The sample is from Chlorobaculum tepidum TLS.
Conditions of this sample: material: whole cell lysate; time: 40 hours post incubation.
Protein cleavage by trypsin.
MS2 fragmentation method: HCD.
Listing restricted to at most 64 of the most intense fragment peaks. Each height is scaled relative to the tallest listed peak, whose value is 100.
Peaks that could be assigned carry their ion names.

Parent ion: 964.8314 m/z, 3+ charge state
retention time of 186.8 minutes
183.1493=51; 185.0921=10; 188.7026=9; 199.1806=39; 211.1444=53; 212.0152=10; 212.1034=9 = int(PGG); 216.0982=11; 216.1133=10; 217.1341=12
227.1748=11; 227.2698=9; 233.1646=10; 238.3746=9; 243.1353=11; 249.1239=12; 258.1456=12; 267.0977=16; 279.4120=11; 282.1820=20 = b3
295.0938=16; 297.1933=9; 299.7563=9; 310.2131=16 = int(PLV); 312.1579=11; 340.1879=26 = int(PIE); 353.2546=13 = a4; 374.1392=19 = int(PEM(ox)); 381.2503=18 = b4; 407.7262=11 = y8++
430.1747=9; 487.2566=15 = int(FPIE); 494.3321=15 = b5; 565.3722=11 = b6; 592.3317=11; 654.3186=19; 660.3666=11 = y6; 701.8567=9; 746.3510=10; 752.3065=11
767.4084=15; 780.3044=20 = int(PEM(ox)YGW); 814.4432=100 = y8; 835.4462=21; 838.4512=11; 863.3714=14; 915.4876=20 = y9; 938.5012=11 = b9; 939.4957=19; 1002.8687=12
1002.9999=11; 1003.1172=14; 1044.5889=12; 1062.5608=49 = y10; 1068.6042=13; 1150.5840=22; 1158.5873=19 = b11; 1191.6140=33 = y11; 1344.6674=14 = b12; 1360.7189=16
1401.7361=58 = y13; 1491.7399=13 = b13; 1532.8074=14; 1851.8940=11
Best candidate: APLVLAPEM(ox)YGWFPIEFTPGGITVDR
Conf.: very likely
Mods: oxidation on M9
Calculated mass: 2891.4568 Da
Share of listed intensity explained: 45%
Bond coverage: 13 of 25
Protein: Serine esterase (CT1856, Q8KBD2)
Protein's organism: Chlorobaculum tepidum
Residues whose order the peaks leave open: A1-L3, P7-M9, Y10-G11, P14-I15, P19-G20, G21-R26